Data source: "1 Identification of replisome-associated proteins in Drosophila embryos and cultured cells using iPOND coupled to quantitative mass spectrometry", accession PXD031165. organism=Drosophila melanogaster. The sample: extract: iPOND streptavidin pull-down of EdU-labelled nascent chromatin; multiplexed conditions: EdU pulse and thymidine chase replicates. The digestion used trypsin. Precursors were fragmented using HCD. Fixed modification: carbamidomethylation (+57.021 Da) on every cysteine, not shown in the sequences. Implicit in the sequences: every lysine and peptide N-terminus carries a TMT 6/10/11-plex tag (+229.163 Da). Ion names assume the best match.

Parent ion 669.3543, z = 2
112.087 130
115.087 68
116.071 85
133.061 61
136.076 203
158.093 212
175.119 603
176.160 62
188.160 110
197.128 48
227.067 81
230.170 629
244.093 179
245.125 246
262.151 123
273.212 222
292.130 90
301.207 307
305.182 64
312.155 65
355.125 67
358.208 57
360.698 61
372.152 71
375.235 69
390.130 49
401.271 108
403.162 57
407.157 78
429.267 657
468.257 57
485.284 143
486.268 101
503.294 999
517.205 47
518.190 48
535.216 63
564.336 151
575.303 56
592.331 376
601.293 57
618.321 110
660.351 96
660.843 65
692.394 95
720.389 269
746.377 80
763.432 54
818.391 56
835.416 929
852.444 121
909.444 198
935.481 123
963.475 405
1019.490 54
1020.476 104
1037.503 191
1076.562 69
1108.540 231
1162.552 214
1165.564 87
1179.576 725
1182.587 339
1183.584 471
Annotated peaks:
m/z 175.12: y1 +R
m/z 262.15: y2 +S
m/z 375.24: y3 +L
m/z 503.29: y4 +Q
m/z 618.32: y5 +D
m/z 746.38: y6 +Q
m/z 909.44: y7 +Y
m/z 1037.50: y8 +Q
m/z 301.21: b1 +A
m/z 429.27: b2 +Q
m/z 592.33: b3 +Y
m/z 720.39: b4 +Q
m/z 835.42: b5 +D
m/z 963.48: b6 +Q
m/z 1076.56: b7 +L
m/z 158.09: y1-17
m/z 245.13: y2-17
m/z 358.21: y3-17
m/z 485.28: y4-18
m/z 486.27: y4-17
m/z 601.29: y5-17
m/z 1019.49: y8-18
m/z 1020.48: y8-17
m/z 575.30: b3-17
m/z 818.39: b5-17
m/z 273.21: a1
m/z 401.27: a2
m/z 564.34: a3
m/z 692.39: a4
m/z 935.48: a6
m/z 660.35: precursor-18(2+)
m/z 660.84: precursor-17(2+)
m/z 244.09: internal QD
m/z 292.13: internal QY
m/z 372.15: internal QDQ
m/z 407.16: internal YQD
m/z 535.22: internal QYQD
m/z 112.09: imm R-17
m/z 136.08: imm Y
m/z 230.17: intact tag
Likeliest peptide: AQYQDQLSR
Reliability: very strong
Mods: only the fixed ones | Elemental formula: C54[13C]4H93N16[15N]O19 | Intensity explained: 73% | Bond coverage: 8 of 8 | From protein: ATPase family AAA domain-containing protein 3A homolog (bor, Q9VEX6) | Protein positions: 136-144 | Species: Drosophila melanogaster | Observed mass: 1336.694 Da | Stretches of unproven order: none